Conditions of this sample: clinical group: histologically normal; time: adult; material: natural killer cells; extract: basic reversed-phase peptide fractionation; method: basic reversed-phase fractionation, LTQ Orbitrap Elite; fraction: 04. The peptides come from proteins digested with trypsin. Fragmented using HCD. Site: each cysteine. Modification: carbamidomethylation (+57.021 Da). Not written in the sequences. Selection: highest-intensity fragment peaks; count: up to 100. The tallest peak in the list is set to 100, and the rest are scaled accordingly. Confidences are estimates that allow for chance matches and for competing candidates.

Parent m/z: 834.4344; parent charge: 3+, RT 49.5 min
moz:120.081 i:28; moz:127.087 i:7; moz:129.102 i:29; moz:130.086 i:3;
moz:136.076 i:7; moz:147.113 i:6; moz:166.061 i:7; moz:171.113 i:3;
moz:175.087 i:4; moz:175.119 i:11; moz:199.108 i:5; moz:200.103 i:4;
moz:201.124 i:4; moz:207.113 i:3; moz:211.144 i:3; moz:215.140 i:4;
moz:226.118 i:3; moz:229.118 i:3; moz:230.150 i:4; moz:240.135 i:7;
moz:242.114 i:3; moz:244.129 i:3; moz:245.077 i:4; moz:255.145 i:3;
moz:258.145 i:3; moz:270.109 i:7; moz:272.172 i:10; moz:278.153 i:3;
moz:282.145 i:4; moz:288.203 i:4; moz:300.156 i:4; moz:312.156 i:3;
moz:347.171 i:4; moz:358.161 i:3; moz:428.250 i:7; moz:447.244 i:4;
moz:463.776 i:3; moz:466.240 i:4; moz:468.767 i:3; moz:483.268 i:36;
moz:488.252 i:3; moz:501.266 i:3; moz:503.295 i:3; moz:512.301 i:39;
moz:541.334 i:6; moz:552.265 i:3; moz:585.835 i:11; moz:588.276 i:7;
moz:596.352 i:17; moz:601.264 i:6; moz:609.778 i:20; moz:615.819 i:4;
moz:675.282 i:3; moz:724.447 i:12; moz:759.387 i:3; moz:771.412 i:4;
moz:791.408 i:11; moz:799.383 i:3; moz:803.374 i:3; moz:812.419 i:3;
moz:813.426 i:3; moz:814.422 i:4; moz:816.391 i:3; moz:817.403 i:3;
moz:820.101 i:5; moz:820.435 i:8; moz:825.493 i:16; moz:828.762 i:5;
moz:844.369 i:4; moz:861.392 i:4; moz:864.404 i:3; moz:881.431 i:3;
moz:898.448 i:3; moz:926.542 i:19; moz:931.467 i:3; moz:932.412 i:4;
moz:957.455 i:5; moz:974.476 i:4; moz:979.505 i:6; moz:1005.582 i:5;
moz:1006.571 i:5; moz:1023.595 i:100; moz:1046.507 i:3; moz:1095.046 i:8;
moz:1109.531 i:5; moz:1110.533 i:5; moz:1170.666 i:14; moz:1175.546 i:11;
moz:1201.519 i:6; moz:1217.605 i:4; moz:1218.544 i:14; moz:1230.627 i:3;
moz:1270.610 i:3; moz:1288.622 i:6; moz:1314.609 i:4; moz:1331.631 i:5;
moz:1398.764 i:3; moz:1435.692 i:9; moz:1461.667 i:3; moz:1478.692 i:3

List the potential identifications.
* (+43.01)-KDEKTDTLEDLFPTTKIPNPR: confident, 99%

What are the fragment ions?
175.119 [y1], 272.172 [y2], 483.268 [y4], 596.352 [y5], 724.447 [y6], 825.493 [y7], 926.542 [y8], 463.776 [y8(2+)], 1023.595 [y9], 512.301 [y9(2+)], 1170.666 [y10], 585.835 [y10(2+)], 1398.764 [y12], 861.392 [b7], 974.476 [b8], 552.265 [b9(2+)], 1218.544 [b10], 609.778 [b10(2+)], 1331.631 [b11], 1478.692 [b12], 255.145 [y2-NH3], 466.240 [y4-NH3], 1005.582 [y9-H2O], 1006.571 [y9-NH3], 503.295 [y9-H2O(2+)], 270.109 [b2-NH3], 844.369 [b7-NH3], 957.455 [b8-NH3], 1201.519 [b10-NH3], 601.264 [b10-NH3(2+)], 1314.609 [b11-NH3], 1461.667 [b12-NH3], 828.762 [precursor-NH3(3+)], 171.113 [internal PT-CO], 199.108 [internal PT], 201.124 [internal DL-CO], 211.144 [internal IP], 215.140 [internal TL], 229.118 [internal DL], 230.150 [internal KT], 240.135 [internal EK-H2O], 245.077 [internal DE], 258.145 [internal EK], 282.145 [internal PTT-H2O], 300.156 [internal PTT], 358.161 [internal LED], 428.250 [internal PTTK], 541.334 [internal PTTKI], 120.081 [Imm-F]

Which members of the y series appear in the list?
y1, y2, y4, y5, y6, y7, y8, y9, y10 and y12.

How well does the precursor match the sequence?
Calculated m/z 834.4343 implies an error of +0.2 ppm.